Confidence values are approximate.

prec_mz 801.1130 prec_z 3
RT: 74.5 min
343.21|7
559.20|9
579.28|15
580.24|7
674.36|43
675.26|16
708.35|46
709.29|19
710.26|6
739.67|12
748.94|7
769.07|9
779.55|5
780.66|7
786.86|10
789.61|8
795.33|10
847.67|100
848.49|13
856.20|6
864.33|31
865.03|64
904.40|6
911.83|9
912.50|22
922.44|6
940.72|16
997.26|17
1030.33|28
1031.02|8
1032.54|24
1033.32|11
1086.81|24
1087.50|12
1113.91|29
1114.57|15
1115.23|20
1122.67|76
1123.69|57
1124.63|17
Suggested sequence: unidentified
Observed mass: 2400.317 Da

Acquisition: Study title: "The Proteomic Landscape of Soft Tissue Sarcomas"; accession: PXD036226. Biological source: Homo sapiens. The sample: material: formalin-fixed paraffin-embedded tumour tissue; clinical group: soft tissue sarcoma; mixed: 10 sarcoma patient samples plus pooled reference; fraction: high-pH fraction 04. Proteolytic enzyme: trypsin. Precursors were fragmented using CID; instrument: Orbitrap Fusion Lumos. Fragments were measured at unit resolution, so match them within 0.5 m/z.